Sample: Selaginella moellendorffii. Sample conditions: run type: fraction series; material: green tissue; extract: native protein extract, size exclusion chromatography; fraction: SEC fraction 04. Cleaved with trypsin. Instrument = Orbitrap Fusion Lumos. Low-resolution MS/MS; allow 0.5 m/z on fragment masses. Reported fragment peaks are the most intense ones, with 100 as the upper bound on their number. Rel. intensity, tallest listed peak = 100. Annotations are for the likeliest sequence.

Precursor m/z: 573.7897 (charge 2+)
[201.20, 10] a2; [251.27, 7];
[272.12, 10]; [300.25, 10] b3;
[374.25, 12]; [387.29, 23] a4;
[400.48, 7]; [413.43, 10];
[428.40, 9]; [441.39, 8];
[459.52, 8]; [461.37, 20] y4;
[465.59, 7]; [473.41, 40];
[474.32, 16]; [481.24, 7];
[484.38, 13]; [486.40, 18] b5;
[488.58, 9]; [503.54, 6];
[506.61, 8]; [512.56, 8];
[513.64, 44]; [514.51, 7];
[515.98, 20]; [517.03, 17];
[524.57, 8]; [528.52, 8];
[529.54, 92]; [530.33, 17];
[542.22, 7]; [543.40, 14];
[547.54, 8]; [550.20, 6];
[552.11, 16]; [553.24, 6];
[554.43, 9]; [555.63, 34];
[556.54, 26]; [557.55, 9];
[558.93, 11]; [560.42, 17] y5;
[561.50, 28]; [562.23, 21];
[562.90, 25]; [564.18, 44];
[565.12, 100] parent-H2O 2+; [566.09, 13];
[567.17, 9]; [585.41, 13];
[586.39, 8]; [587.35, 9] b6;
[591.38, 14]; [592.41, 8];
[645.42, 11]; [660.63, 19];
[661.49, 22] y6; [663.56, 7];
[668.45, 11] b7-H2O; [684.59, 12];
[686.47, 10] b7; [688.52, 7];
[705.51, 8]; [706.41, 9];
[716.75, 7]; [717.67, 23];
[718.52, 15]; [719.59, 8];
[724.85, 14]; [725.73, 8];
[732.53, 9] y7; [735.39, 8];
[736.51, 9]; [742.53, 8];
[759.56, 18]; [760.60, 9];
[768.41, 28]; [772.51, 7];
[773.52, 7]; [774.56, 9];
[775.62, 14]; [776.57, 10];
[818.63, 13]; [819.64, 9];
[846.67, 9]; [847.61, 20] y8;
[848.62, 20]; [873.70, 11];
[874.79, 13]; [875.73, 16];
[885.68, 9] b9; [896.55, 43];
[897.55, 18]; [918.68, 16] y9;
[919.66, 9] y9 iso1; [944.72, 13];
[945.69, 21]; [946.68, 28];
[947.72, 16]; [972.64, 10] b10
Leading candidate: DLADATVQASR
Confidence: 0.99
Chemical formula: C46H79N15O19
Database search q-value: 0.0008
Measured neutral mass: 1145.565 Da